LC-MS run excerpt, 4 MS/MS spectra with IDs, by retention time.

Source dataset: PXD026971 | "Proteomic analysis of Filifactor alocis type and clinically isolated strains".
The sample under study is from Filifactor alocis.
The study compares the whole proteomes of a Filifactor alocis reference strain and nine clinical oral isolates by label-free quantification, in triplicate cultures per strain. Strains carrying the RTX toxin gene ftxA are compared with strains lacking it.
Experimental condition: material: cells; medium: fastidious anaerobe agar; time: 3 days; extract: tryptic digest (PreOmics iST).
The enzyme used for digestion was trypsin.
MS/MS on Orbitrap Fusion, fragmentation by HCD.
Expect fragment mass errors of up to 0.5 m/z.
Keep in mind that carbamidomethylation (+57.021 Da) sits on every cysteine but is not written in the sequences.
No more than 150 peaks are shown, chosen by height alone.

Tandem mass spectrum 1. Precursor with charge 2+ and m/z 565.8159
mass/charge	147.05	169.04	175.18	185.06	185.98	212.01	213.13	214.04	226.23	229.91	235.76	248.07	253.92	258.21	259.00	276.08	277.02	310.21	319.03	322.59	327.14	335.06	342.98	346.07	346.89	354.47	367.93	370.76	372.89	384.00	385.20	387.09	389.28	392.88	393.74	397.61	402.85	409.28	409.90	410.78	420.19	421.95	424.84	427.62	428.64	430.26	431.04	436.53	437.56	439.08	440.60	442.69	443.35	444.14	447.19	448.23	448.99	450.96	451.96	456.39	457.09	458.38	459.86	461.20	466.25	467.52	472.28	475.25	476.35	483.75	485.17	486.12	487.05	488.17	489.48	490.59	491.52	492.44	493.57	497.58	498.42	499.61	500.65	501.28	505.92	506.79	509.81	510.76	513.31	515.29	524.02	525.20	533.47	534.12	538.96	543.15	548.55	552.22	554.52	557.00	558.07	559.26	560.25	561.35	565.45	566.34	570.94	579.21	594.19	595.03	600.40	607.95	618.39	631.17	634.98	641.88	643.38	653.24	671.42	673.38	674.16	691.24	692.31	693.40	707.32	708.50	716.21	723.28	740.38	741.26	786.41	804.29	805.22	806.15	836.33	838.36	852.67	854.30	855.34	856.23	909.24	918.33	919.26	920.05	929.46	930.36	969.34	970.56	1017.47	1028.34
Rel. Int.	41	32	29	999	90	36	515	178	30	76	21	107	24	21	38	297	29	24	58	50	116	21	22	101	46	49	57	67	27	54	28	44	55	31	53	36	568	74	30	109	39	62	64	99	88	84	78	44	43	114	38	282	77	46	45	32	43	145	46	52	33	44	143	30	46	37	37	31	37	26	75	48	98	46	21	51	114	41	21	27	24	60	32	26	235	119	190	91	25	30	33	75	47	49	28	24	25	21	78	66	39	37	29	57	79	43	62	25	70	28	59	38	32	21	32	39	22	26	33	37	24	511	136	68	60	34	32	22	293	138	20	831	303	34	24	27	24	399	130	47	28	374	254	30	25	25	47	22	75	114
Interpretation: IVNPM(ox)IQATK
Reliability: 99%
Mods: oxidation on M5
Organism: Filifactor alocis
Peak identities: [(147.05, "y1"), (185.06, "a2"), (213.13, "b2"), (248.07, "y2"), (319.03, "y3"), (327.14, "b3"), (402.85, "y7(2+)"), (430.26, "y4-NH3"), (447.19, "y4"), (459.86, "y8(2+)"), (707.32, "y6"), (708.50, "y6 13C"), (786.41, "y7-H2O"), (804.29, "y7"), (805.22, "y7 13C"), (918.33, "y8"), (919.26, "y8 13C"), (1017.47, "y9")]

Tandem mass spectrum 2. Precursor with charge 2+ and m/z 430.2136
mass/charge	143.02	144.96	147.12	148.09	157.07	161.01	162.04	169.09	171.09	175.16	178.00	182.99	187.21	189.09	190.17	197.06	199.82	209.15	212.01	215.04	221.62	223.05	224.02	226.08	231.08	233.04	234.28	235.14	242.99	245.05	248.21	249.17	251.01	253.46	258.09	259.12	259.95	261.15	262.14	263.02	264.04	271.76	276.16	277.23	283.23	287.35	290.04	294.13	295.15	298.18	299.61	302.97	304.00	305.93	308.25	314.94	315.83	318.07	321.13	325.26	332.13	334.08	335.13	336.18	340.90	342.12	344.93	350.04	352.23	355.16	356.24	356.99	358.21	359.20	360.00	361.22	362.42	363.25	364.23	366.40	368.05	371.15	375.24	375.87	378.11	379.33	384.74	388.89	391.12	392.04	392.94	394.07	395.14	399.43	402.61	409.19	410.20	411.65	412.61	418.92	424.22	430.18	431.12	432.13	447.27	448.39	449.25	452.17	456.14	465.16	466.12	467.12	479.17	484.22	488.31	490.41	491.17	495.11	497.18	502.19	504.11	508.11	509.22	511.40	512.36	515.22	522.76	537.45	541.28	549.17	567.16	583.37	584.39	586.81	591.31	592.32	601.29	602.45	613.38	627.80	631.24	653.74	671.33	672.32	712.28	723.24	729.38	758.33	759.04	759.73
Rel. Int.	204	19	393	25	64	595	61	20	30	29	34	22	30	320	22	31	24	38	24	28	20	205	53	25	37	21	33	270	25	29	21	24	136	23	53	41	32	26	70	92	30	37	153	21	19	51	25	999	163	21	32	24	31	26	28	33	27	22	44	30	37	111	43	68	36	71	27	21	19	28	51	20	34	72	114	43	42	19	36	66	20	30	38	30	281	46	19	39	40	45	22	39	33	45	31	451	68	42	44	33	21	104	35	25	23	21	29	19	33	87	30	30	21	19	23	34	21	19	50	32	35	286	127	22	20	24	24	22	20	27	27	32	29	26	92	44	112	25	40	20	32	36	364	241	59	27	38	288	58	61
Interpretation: TSYVDFK
Reliability: 99%
Mods: none
Organism: Filifactor alocis
Peak identities: [(147.12, "y1"), (161.01, "a2"), (171.09, "b2-H2O"), (189.09, "b2"), (276.16, "y2-H2O"), (294.13, "y2"), (334.08, "b3-H2O"), (409.19, "y3"), (410.20, "y3 13C"), (508.11, "y4"), (509.22, "y4 13C"), (671.33, "y5"), (758.33, "y6")]

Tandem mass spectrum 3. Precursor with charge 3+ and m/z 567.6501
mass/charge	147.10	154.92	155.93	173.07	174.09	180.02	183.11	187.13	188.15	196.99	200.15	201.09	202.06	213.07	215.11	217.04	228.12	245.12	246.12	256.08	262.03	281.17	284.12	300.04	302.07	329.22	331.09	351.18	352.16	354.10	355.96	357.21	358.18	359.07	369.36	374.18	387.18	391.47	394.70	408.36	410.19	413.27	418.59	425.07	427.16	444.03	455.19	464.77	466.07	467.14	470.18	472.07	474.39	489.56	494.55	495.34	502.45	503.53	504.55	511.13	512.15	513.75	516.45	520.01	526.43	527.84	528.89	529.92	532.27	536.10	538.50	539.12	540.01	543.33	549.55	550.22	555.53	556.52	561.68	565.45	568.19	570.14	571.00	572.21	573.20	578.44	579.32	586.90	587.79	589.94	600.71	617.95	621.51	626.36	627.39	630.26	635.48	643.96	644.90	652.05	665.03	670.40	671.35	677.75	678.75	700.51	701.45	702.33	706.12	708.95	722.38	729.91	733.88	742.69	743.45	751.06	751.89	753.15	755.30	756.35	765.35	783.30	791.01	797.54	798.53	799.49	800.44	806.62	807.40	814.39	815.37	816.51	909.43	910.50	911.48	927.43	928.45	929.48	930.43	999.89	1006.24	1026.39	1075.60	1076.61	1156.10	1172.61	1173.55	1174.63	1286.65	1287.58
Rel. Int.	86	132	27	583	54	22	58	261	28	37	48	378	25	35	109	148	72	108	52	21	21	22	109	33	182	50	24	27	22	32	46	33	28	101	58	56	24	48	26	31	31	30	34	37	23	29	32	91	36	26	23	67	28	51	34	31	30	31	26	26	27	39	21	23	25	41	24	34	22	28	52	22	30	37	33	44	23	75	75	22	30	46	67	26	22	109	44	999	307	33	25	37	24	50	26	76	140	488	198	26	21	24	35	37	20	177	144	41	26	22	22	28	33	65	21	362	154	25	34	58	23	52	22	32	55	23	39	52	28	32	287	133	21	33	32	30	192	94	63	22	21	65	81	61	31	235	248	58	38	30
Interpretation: AETLNPFLNAQKQVK
Reliability: 99%
Mods: none
Organism: Filifactor alocis
Peak identities: [(147.10, "y1"), (173.07, "a2"), (201.09, "b2"), (284.12, "b3-H2O"), (302.07, "b3"), (374.18, "y3"), (464.77, "y8(2+)"), (578.44, "y10-NH3(2+)"), (586.90, "y10(2+)"), (630.26, "y5"), (635.48, "y11-NH3(2+)"), (643.96, "y11(2+)"), (700.51, "y12(2+)"), (751.06, "y13(2+)"), (815.37, "y7 or y14(2+)"), (928.45, "y8"), (929.48, "y8 13C"), (1075.60, "y9"), (1076.61, "y9 13C"), (1172.61, "y10"), (1286.65, "y11"), (1287.58, "y11 13C")]

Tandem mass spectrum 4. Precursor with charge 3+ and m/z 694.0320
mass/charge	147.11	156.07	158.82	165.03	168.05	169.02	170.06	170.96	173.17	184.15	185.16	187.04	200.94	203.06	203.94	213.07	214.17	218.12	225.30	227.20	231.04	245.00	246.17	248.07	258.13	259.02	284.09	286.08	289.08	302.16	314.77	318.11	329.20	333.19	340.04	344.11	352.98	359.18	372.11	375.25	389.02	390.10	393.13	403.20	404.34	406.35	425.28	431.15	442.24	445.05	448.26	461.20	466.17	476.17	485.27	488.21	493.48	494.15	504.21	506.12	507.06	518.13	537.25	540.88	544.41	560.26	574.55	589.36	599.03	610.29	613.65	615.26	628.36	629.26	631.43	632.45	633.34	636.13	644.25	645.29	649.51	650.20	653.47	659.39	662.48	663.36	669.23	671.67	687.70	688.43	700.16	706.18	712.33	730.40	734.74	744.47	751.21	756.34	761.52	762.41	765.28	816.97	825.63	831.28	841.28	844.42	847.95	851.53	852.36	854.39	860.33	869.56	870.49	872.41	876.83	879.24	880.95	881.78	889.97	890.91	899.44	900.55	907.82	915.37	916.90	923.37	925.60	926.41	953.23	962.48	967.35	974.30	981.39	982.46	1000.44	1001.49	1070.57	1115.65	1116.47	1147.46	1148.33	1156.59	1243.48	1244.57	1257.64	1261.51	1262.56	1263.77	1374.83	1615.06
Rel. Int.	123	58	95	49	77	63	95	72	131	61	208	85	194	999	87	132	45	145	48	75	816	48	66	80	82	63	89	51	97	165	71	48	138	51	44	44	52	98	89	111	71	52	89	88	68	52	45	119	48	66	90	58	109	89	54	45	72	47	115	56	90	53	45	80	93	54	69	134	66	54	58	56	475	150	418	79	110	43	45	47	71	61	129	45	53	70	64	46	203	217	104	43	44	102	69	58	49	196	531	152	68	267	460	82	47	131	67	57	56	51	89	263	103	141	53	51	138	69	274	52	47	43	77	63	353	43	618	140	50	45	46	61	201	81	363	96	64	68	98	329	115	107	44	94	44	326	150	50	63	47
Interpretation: TEAEQFINFMLKPEIAAK
Reliability: 99%
Mods: none
Organism: Filifactor alocis
Peak identities: [(147.11, "y1"), (203.06, "a2"), (213.07, "b2-H2O"), (218.12, "y2"), (231.04, "b2"), (284.09, "b3-H2O"), (289.08, "y3"), (302.16, "b3"), (431.15, "b4"), (610.29, "y6-H2O"), (628.36, "y6"), (629.26, "y6 13C"), (631.43, "y11(2+)"), (687.70, "y12(2+)"), (706.18, "b6"), (756.34, "y7"), (761.52, "y13(2+)"), (825.63, "y14(2+)"), (851.53, "y8-H2O"), (869.56, "y8"), (870.49, "y8 13C"), (880.95, "y15-H2O(2+)"), (889.97, "y15(2+)"), (915.37, "b8-H2O"), (925.60, "y16(2+)"), (1000.44, "y9"), (1001.49, "y9 13C"), (1147.46, "y10"), (1148.33, "y10 13C"), (1261.51, "y11"), (1262.56, "y11 13C"), (1374.83, "y12")]